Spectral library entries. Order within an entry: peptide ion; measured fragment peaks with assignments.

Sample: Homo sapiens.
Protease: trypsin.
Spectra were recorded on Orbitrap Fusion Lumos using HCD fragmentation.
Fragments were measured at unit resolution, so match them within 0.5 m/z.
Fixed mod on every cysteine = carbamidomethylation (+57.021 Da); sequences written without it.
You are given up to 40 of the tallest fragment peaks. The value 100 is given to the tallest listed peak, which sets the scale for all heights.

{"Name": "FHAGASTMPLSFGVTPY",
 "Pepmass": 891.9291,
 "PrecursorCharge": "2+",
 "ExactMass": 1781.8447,
 "productMz": [171.11,175.11,198.97,258.15,279.09,280.04,285.11,356.19,380.20,484.21,502.23,507.24,571.21,654.20,672.33,684.31,702.46,775.37,785.30,786.21,803.30,804.34,864.37,985.39,1013.48,1082.50,1100.51,1229.52,1247.53,1248.60,1304.59,1305.56,1375.66,1403.64,1404.64,1460.64,1486.62,1487.72,1504.66,1505.66],
 "h": [5,4,7,7,100,14,8,6,23,7,6,4,6,7,5,4,6,5,13,5,25,8,4,4,10,5,7,5,6,5,12,6,5,11,10,6,11,10,11,11],
 "label": ["","","","","y2","","b2","b3","y3","b5","","b10++","b6","b7-H2O","b7","","b14++","a8","b8-H2O","b8-H2O M+1","b8","b8 M+1","","a10","b10","b11-H2O","b11","b12-H2O","b12","b12 M+1","b13","b13 M+1","a14","b14","b14 M+1","","b15-H2O","b15-H2O M+1","b15","b15 M+1"]}
ID confidence: 0.99